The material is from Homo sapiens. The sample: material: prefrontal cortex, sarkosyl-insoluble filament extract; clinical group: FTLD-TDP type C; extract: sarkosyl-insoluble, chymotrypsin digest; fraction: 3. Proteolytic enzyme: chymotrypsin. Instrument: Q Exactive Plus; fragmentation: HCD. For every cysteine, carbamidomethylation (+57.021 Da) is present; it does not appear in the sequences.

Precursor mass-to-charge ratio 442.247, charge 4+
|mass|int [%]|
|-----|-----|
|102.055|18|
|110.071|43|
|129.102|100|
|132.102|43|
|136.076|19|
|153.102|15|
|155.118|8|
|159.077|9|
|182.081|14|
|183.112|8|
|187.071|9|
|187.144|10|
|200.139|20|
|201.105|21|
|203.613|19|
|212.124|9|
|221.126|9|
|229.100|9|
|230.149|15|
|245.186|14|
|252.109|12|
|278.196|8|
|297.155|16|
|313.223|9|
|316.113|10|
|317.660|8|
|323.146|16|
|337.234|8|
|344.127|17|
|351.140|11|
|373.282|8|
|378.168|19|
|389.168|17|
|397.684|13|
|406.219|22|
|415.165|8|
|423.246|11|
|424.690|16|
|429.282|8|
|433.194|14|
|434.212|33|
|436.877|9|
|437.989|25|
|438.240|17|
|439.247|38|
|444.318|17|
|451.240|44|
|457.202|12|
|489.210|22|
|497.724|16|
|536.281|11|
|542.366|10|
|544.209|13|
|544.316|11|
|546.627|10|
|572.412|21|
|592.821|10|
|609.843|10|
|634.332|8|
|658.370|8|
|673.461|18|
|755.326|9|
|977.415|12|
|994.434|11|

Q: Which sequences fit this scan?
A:
* KANHPMDAEVTKAKLL: almost certain, 99%

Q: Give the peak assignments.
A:
mz,ion
132.102,y1
245.186,y2
373.282,y3
187.144,y3 2+
444.318,y4
572.412,y5
673.461,y6
337.234,y6 2+
544.316,y10 2+
609.843,y11 2+
658.370,y12 2+
439.247,y12 3+
546.627,y15 3+
200.139,b2
451.240,b4
397.684,b7 2+
994.434,b9
497.724,b9 2+
278.196,y5-NH3 2+
183.112,b2-NH3
297.155,b3-NH3
434.212,b4-NH3
389.168,b7-NH3 2+
424.690,b8-NH3 2+
977.415,b9-NH3
489.210,b9-NH3 2+
423.246,a4
437.989,precursor-NH3 4+
159.077,internal DA-CO
187.071,internal DA
201.105,internal PM-CO
229.100,internal PM
230.149,internal TK
252.109,internal NH
313.223,internal AKL
316.113,internal DAE
323.146,internal ANH
344.127,internal PMD
415.165,internal PMDA
429.282,internal TKAK
544.209,internal PMDAE
102.055,immonium E
110.071,immonium H
438.240,precursor-NH3 4+ 13C

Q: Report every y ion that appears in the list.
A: y1, y2, y3, y4, y5, y6, y10, y11, y12 and y15.

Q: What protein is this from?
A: AP-2 complex subunit alpha-1 (AP2A1, O95782), residues 894 to 909.

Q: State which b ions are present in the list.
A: b2, b4, b7 and b9.